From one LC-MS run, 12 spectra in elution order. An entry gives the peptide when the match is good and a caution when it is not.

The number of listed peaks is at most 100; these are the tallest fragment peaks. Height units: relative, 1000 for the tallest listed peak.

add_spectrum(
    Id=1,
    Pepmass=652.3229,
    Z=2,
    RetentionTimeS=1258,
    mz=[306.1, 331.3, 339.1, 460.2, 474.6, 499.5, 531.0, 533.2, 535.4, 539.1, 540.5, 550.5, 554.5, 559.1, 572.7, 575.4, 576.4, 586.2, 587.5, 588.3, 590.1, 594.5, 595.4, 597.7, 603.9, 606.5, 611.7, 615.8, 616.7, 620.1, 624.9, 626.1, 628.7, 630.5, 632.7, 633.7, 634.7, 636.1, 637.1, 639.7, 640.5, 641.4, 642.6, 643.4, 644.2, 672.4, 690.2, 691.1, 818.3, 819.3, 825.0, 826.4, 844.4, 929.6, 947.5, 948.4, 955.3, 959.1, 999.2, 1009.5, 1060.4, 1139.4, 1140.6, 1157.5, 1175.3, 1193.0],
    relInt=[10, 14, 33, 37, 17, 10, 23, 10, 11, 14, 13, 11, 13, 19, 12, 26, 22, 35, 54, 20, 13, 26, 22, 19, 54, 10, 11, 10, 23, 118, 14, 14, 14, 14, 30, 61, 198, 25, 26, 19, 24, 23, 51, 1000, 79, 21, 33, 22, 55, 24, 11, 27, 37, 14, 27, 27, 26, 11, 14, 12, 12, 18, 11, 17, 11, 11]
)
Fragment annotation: 460.2 is y(4) | 575.4 is y(5) | 690.2 is y(6) | 818.3 is y(7) | 947.5 is y(8) | 531.0 is y(9)++ | 844.4 is b(7) | 672.4 is y(6)-H2O | 339.1 is b(3)-H2O | 826.4 is b(7)-H2O | 955.3 is b(8)-H2O | 643.4 is prec-H2O++ | 819.3 is y(7) iso1
Candidate sequences:
  ENLEKDDELAK (99%)
Formula: C54H90N14O23 | Matched intensity: 50% | Species: Eubacterium limosum

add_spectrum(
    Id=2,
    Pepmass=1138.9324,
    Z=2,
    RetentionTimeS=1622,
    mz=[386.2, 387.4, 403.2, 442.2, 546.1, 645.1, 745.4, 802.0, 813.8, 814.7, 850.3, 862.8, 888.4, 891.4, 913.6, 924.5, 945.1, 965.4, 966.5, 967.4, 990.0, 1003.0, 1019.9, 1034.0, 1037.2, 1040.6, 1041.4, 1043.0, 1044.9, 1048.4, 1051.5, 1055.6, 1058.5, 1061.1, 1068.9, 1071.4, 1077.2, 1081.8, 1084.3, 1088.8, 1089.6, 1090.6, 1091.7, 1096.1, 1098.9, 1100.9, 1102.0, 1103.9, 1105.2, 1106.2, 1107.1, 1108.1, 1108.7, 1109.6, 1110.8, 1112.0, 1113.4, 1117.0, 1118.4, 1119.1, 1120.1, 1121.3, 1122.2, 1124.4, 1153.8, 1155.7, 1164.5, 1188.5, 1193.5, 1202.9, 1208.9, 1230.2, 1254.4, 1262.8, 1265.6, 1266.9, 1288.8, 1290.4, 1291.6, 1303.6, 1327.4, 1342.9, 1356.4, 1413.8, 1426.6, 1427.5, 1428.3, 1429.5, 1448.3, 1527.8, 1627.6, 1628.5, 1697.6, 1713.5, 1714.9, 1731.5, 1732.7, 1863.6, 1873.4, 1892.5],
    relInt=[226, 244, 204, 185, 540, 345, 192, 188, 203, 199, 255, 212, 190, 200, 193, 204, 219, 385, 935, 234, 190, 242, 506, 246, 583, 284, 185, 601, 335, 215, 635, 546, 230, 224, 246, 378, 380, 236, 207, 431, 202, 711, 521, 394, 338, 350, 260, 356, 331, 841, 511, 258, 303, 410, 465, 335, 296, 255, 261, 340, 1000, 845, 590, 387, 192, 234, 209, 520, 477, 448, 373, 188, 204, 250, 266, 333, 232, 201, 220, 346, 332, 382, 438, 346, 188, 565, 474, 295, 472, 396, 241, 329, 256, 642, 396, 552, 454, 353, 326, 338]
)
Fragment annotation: 386.2 is y(3) | 546.1 is y(4) | 645.1 is y(5) | 891.4 is y(7) | 1051.5 is y(8) | 1427.5 is y(11) | 1627.6 is y(13) | 1714.9 is y(14) | 403.2 is b(3) | 850.3 is b(7) | 1731.5 is b(14) | 1697.6 is y(14)-NH3 | 1428.3 is y(11) iso1 | 1732.7 is b(14) iso1
Candidate sequences:
  C[Carbamidomethyl]LEC[Carbamidomethyl]STVC[Carbamidomethyl]ESC[Carbamidomethyl]MDVC[Carbamidomethyl]PNR (99%)
Formula: C85H141N27O34S6 | Matched intensity: 15%

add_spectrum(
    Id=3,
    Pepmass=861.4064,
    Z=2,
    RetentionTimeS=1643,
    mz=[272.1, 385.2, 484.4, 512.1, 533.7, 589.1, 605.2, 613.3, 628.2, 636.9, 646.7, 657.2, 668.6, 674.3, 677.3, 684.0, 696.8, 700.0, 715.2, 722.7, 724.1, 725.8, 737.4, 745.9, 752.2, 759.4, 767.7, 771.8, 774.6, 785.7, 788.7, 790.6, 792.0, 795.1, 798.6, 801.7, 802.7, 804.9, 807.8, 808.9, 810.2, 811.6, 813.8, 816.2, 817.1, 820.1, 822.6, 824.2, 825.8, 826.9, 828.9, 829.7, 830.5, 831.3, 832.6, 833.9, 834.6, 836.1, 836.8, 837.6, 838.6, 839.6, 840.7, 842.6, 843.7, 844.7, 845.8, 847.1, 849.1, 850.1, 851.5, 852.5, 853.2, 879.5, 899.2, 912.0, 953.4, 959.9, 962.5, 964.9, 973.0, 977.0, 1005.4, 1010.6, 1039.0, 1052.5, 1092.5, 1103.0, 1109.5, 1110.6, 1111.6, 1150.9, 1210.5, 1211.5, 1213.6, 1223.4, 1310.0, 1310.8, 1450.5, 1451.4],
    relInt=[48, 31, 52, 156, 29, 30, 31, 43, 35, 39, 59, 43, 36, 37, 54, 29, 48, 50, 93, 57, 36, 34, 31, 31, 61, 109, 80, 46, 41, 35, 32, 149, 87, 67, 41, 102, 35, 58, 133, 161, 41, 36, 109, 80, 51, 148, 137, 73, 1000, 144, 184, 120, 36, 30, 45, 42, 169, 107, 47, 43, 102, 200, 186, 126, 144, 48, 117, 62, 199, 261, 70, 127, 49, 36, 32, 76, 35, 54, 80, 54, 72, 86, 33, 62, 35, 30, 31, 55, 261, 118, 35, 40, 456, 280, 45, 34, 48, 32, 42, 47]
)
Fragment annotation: 272.1 is y(2) | 628.2 is y(5) | 1052.5 is y(9) | 1109.5 is y(10) | 1210.5 is y(11) | 512.1 is b(5) | 613.3 is b(6) | 1223.4 is b(12) | 1450.5 is b(14) | 1092.5 is y(10)-NH3 | 852.5 is prec-H2O++ | 1110.6 is y(10) iso1 | 1211.5 is y(11) iso1
Candidate sequences:
  GMSHVTGGGFYENIPR (99%)
Formula: C75H112N22O23S | Matched intensity: 19% | Species: Eubacterium limosum

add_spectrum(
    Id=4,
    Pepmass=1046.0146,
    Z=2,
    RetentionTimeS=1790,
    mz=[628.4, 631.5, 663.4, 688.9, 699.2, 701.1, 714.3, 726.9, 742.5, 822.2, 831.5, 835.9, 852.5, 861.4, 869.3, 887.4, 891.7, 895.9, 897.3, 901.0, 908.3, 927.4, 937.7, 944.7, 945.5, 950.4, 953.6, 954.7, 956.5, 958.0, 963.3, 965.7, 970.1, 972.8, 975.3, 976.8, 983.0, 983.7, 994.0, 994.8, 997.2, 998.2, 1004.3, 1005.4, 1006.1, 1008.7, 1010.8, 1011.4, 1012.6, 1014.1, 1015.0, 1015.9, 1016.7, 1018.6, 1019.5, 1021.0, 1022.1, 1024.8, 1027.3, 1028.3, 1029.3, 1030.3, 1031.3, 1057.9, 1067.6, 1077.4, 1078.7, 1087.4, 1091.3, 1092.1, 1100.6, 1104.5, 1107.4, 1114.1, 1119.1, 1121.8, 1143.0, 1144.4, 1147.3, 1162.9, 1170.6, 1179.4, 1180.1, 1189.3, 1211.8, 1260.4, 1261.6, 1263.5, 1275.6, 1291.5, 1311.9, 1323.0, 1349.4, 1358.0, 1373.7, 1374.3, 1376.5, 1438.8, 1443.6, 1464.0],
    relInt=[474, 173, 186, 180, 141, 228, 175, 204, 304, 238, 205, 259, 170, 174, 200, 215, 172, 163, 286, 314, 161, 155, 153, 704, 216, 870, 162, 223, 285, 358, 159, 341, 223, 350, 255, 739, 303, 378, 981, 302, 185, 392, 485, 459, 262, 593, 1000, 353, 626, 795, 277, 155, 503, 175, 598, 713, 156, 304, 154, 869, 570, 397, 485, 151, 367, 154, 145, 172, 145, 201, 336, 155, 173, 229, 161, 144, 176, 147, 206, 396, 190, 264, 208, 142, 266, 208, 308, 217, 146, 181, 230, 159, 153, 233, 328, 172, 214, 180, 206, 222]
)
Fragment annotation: 628.4 is y(6) | 742.5 is y(7) | 1100.6 is y(11) | 1373.7 is y(13) | 953.6 is y(18)++ | 831.5 is b(8) | 701.1 is b(7)-NH3
Candidate sequences:
  NANDM[Oxidation]GVIC[Carbamidomethyl]GVTTNPSLIAK (90%)
Formula: C86H147N25O31S2 | Matched intensity: 7% | Species: Eubacterium limosum

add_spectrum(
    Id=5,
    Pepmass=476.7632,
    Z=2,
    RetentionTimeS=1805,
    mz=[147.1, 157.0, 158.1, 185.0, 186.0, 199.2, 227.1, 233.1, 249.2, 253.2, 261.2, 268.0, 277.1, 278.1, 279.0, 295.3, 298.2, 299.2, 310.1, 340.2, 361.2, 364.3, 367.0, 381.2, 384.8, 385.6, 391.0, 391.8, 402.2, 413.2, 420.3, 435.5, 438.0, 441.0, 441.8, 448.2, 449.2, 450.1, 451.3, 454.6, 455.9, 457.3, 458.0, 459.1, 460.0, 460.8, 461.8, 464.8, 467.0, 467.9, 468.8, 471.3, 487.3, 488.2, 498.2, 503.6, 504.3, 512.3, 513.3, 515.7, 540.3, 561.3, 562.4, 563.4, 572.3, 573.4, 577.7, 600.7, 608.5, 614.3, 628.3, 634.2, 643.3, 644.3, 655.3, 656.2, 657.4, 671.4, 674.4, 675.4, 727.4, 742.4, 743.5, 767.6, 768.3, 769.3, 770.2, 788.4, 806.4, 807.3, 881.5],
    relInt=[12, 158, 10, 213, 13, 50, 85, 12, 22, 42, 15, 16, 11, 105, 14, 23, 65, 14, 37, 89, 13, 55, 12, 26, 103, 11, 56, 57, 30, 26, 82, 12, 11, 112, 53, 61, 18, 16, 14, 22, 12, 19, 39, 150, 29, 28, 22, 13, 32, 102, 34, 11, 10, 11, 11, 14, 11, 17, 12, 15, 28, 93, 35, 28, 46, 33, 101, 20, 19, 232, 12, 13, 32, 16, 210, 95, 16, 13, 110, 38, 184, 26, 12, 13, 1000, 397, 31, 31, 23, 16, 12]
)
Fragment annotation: 310.1 is y(2) | 540.3 is y(4) | 655.3 is y(5) | 768.3 is y(6) | 384.8 is y(6)++ | 185.0 is b(2) | 298.2 is b(3) | 413.2 is b(4) | 643.3 is b(6) | 806.4 is b(7) | 788.4 is b(7)-H2O | 157.0 is a(2) | 467.9 is prec-H2O++ | 644.3 is b(6) iso1 | 656.2 is y(5) iso1 | 769.3 is y(6) iso1 | 807.3 is b(7) iso1
Candidate sequences:
  ALIDVMYK (99%)
Formula: C44H73N9O12S | Matched intensity: 48%

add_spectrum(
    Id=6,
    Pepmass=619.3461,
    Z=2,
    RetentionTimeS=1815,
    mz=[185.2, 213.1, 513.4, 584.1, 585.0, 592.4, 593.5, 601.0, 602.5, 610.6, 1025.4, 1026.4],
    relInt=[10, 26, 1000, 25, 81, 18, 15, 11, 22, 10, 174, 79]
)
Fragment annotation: 602.5 is y(5) | 1025.4 is y(8) | 513.4 is y(8)++ | 213.1 is b(2) | 584.1 is y(5)-H2O | 185.2 is a(2) | 1026.4 is y(8) iso1
Candidate sequences:
  VIPYYENVIK (60%)
  something else (40%)

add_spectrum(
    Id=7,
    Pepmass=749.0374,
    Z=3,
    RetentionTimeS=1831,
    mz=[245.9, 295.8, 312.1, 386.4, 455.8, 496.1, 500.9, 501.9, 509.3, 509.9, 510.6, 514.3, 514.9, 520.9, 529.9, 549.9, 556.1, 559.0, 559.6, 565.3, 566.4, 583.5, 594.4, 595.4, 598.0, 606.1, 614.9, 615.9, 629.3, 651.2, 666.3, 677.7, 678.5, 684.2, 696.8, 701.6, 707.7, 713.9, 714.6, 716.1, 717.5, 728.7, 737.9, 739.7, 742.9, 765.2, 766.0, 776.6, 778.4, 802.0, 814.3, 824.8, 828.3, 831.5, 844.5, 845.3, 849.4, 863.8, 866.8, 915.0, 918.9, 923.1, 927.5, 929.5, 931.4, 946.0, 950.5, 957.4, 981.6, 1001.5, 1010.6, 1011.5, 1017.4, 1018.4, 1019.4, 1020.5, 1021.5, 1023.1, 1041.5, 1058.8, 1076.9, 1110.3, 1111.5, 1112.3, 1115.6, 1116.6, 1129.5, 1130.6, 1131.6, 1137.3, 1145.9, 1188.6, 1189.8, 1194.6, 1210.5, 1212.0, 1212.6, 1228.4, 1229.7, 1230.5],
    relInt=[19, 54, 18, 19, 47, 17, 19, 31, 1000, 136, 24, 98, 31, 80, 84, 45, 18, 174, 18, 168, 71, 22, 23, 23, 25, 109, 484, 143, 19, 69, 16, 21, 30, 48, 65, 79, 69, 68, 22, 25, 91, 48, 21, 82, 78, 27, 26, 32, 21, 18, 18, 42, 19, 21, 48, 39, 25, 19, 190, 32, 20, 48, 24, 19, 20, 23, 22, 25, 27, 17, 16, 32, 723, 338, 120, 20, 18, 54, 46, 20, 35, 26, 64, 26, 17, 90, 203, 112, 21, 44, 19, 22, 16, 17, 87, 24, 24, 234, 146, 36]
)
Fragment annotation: 1017.4 is y(9) | 509.3 is y(9)++ | 1116.6 is y(10) | 559.0 is y(10)++ | 594.4 is y(11)++ | 866.8 is y(17)++ | 1023.1 is y(20)++ | 514.3 is b(5) | 844.5 is b(9) | 529.9 is b(11)++ | 1129.5 is b(12) | 565.3 is b(12)++ | 614.9 is b(13)++ | 1210.5 is b(13)-H2O | 606.1 is b(13)-H2O++ | 1018.4 is y(9) iso1 | 1130.6 is b(12) iso1
Candidate sequences:
  SLAELSDGATIAVPNDTTNEAR (99%)
Formula: C92H153N27O38 | Matched intensity: 54%

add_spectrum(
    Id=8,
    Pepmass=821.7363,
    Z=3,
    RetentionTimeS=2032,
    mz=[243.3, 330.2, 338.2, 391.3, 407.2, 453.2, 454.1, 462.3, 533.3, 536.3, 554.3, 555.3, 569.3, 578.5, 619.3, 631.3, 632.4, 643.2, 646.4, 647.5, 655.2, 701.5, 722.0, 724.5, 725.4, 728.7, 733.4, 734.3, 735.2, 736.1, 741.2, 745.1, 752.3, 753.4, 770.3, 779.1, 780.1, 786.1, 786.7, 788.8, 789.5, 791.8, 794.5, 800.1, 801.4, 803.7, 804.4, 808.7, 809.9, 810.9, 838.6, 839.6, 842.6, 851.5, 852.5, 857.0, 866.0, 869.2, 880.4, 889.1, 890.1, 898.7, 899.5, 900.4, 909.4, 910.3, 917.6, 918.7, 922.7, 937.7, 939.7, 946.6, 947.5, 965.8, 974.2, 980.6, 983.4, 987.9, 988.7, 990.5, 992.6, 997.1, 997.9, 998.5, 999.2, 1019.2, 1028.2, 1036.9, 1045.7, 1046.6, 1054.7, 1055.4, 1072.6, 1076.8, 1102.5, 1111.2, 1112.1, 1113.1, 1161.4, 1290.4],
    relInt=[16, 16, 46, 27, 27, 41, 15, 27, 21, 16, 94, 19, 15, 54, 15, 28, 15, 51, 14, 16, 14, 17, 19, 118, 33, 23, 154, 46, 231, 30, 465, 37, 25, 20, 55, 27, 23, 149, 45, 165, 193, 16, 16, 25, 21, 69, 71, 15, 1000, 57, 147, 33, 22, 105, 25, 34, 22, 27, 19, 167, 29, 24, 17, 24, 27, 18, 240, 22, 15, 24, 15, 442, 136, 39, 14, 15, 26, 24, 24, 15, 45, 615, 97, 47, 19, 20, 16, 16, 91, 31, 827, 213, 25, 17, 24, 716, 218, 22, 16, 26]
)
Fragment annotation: 391.3 is y(3) | 462.3 is y(4) | 533.3 is y(5) | 733.4 is y(7) | 578.5 is y(11)++ | 724.5 is y(13)++ | 788.8 is y(14)++ | 838.6 is y(15)++ | 889.1 is y(16)++ | 946.6 is y(17)++ | 997.1 is y(18)++ | 1054.7 is y(19)++ | 1111.2 is y(20)++ | 741.2 is y(20)+++ | 866.0 is b(15)++ | 909.4 is b(16)++ | 1045.7 is y(19)-H2O++ | 735.2 is y(20)-H2O+++ | 338.2 is b(3)-H2O | 453.2 is b(4)-H2O | 554.3 is b(5)-H2O | 770.3 is b(7)-H2O | 998.5 is b(9)-H2O | 454.1 is b(4)-H2O iso1 | 555.3 is b(5)-H2O iso1 | 734.3 is y(7) iso1
Candidate sequences:
  EILDTDTVEYEGHDISLAAPFK (99%)
Formula: C110H167N25O39 | Matched intensity: 54% | Species: Eubacterium limosum

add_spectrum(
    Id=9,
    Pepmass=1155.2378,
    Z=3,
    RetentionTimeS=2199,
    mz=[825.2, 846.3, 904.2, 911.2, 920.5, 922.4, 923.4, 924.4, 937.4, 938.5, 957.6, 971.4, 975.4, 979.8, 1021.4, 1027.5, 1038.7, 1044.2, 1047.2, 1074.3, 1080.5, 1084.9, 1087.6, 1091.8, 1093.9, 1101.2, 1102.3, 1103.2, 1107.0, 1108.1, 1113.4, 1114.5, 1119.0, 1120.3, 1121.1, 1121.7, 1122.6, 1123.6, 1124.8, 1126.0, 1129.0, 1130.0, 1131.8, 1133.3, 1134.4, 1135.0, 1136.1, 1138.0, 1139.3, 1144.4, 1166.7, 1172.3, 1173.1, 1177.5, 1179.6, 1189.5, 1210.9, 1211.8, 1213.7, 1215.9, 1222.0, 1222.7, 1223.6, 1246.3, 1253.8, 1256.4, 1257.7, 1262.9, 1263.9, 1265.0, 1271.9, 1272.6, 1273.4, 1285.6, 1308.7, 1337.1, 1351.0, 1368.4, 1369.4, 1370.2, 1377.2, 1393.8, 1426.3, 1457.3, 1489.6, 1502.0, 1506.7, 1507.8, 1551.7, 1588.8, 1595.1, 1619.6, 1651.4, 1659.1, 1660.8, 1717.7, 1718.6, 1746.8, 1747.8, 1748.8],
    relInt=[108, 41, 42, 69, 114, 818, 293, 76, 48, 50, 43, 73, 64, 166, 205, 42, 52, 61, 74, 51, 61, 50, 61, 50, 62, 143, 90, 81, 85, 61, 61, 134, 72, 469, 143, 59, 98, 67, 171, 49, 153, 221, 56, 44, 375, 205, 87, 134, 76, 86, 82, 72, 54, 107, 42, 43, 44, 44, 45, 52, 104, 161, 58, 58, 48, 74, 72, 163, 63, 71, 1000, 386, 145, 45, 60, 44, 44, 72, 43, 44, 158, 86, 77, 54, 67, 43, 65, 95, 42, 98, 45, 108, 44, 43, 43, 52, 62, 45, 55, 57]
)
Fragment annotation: 922.4 is y(8) | 1021.4 is y(9) | 1120.3 is y(10) | 1177.5 is y(11) | 1746.8 is y(17) | 1489.6 is b(13) | 1588.8 is b(14) | 1717.7 is b(15) | 1144.4 is b(21)++ | 1222.0 is b(23)++ | 1271.9 is b(24)++ | 1135.0 is b(21)-H2O++ | 825.2 is y(7) or y(16)++ | 923.4 is y(8) iso1 | 1121.1 is y(10) iso1 | 1718.6 is b(15) iso1 | 1747.8 is y(17) iso1
Candidate sequences:
  LFDENKGEIAC[Carbamidomethyl]VIVEPVAGNMGVVPPDSTFMK (90%)
Formula: C153H243N37O48S3 | Matched intensity: 37%

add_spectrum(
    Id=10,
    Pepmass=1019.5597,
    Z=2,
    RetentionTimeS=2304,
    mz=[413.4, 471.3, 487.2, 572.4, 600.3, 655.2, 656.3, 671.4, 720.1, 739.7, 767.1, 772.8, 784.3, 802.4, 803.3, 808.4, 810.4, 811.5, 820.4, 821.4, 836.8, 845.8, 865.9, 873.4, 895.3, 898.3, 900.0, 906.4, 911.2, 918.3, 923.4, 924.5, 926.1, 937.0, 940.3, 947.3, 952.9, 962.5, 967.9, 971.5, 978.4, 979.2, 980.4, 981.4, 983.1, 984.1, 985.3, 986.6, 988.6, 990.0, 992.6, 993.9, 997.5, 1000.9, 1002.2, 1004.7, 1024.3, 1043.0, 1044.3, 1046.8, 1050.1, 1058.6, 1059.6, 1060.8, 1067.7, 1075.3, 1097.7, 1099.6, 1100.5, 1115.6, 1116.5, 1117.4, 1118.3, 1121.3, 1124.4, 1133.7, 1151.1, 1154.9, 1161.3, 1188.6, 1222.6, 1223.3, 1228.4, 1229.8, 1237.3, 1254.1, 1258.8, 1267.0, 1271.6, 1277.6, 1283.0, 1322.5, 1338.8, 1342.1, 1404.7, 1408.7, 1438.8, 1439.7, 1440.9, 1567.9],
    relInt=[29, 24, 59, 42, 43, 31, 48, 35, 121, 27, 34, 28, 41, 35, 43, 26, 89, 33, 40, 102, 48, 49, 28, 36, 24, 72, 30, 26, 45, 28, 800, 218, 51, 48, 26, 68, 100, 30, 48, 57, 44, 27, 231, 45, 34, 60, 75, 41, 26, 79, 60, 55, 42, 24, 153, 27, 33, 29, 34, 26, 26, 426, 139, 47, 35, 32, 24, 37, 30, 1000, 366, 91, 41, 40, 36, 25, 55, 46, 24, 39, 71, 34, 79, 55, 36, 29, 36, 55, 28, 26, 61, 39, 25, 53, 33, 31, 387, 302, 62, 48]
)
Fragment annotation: 1058.6 is y(9) | 1115.6 is y(10) | 1438.8 is y(13) | 720.1 is y(13)++ | 1567.9 is y(14) | 471.3 is b(4) | 600.3 is b(5) | 810.4 is b(7) | 923.4 is b(8) | 980.4 is b(9) | 962.5 is b(9)-H2O | 811.5 is b(7) iso1 | 924.5 is b(8) iso1 | 981.4 is b(9) iso1 | 1059.6 is y(9) iso1 | 1116.5 is y(10) iso1 | 1439.7 is y(13) iso1
Candidate sequences:
  IEDIEPLIGPPIEQVFTK (90%)
Formula: C95H152N20O29 | Matched intensity: 54%

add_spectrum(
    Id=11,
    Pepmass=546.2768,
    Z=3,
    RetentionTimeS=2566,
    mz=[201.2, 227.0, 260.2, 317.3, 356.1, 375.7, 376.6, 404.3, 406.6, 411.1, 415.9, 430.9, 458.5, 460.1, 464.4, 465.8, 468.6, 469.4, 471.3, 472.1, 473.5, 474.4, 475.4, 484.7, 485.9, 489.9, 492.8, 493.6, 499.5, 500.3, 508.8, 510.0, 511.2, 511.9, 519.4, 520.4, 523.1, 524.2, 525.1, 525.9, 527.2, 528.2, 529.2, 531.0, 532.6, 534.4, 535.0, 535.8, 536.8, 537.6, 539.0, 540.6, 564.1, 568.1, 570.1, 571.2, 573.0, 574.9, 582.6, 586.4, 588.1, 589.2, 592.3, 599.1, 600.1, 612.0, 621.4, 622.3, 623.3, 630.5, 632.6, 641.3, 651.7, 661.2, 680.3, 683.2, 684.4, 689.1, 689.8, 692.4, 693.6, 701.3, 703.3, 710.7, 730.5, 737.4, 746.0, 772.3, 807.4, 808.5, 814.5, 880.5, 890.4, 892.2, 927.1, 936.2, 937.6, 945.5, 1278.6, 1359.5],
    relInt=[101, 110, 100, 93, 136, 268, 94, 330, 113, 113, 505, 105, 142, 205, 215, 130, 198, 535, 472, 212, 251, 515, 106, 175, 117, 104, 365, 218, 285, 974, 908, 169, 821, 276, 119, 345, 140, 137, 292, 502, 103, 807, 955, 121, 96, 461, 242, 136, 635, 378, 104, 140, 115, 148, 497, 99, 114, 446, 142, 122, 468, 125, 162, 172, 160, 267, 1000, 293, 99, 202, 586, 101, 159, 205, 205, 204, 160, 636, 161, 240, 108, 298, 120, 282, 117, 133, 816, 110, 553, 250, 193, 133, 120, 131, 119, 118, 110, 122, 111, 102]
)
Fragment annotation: 260.2 is y(2) | 474.4 is y(4) | 621.4 is y(5) | 692.4 is y(6) | 807.4 is y(7) | 404.3 is y(7)++ | 468.6 is y(8)++ | 574.9 is y(10)++ | 632.6 is y(11)++ | 588.1 is b(5) | 701.3 is b(6) | 415.9 is b(7)++ | 945.5 is b(8) | 473.5 is b(8)++ | 508.8 is b(9)++ | 582.6 is b(10)++ | 1278.6 is b(11) | 746.0 is b(13)++ | 356.1 is b(3)-H2O | 683.2 is b(6)-H2O | 689.1 is y(12)++ or b(12)++ | 475.4 is y(4) iso1 | 589.2 is b(5) iso1 | 622.3 is y(5) iso1 | 693.6 is y(6) iso1 | 808.5 is y(7) iso1
Candidate sequences:
  EMLDVLEDAFDVLK (99%)
Formula: C73H117N15O25S | Matched intensity: 36%

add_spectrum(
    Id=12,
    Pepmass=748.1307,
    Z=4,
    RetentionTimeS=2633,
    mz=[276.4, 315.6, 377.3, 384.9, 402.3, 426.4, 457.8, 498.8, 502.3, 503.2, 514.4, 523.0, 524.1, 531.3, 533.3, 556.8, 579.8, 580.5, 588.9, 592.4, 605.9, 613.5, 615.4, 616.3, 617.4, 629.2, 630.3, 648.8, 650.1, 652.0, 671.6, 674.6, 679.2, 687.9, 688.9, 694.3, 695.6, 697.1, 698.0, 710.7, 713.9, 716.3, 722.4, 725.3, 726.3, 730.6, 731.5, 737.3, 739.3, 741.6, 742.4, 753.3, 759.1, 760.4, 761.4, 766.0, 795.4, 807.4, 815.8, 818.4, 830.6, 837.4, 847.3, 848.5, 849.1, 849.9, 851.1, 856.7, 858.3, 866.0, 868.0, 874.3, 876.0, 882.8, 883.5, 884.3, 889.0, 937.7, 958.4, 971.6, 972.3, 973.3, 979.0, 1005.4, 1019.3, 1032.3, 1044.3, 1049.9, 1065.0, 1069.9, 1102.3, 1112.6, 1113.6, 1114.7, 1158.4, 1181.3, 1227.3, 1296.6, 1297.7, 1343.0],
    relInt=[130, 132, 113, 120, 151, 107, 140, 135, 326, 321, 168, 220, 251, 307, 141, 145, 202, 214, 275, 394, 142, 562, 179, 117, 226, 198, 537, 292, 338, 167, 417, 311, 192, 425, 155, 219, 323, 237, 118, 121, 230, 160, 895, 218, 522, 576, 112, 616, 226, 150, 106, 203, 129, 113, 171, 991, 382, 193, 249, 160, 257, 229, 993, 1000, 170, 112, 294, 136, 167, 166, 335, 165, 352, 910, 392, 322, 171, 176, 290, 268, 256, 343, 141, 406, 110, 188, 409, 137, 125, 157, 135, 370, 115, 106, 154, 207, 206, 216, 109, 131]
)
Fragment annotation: 402.3 is y(3) | 531.3 is y(4) | 630.3 is y(5) | 766.0 is y(14)++ | 847.3 is y(15)++ | 882.8 is y(16)++ | 1005.4 is y(18)++ | 502.3 is b(5) | 1112.6 is b(11) | 1296.6 is b(13) | 730.6 is b(14)++ | 759.1 is b(15)++ | 1113.6 is b(11) iso1 | 1297.7 is b(13) iso1
Candidate sequences:
  FGAILPPDGLMIAYGDSQDVLDAVENLR (90%)
Formula: C133H209N33O43S | Matched intensity: 23% | Species: Eubacterium limosum

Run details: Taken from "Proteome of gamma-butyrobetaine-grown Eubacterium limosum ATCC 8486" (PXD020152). The sample under study is from Eubacterium limosum. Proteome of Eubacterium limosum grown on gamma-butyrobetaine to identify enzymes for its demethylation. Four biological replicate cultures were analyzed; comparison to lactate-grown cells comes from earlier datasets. Recorded for this sample: strain: ATCC 8486; genome: CP019962.1; material: cells; treatment: gamma-butyrobetaine as growth substrate; dose: 50 mM; medium: defined anaerobic low salt medium. Proteins were subjected to digestion with trypsin. Instrument = Orbitrap Fusion. Low-resolution MS/MS; allow 0.5 m/z on fragment masses.